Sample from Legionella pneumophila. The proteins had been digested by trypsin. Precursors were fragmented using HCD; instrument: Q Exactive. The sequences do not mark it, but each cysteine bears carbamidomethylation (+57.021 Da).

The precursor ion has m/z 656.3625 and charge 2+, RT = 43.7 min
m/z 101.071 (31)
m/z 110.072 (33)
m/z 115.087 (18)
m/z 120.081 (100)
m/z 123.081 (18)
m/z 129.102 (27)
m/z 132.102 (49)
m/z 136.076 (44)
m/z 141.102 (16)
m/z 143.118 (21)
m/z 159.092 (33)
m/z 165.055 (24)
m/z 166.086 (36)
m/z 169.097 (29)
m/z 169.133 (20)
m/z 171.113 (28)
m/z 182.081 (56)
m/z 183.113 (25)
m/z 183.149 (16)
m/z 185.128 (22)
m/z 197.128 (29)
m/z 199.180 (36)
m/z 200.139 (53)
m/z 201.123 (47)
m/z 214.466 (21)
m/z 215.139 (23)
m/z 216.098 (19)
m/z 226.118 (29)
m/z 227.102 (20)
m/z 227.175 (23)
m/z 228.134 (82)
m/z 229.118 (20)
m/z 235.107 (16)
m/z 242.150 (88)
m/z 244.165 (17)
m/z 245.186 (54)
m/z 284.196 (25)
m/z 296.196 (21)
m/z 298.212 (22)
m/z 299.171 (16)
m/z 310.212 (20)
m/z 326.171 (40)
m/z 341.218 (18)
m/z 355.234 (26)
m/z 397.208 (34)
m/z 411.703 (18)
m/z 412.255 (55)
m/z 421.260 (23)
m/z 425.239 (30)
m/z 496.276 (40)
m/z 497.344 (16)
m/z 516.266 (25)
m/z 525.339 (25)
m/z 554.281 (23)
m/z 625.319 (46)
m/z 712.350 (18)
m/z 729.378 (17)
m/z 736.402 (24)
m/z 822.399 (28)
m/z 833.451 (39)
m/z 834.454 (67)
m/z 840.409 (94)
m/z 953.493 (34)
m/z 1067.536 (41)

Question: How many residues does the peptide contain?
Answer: 12 residues in total.

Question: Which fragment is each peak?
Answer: {"y1": 132.102, "y2": 245.186, "b2": 169.097, "b4": 397.208, "b5": 496.276, "b6": 625.319, "b7": 712.350, "b8": 840.409, "b9": 953.493, "b10": 1067.536, "y2-H2O": 227.175, "y3-H2O": 341.218, "b8-H2O": 822.399, "a2": 141.102, "PVE internal": 326.171, "PVEV internal": 425.239, "PVEVE internal": 554.281, "Q immonium": 101.071}

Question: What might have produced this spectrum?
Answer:
- APVEVESQLNLL | 99%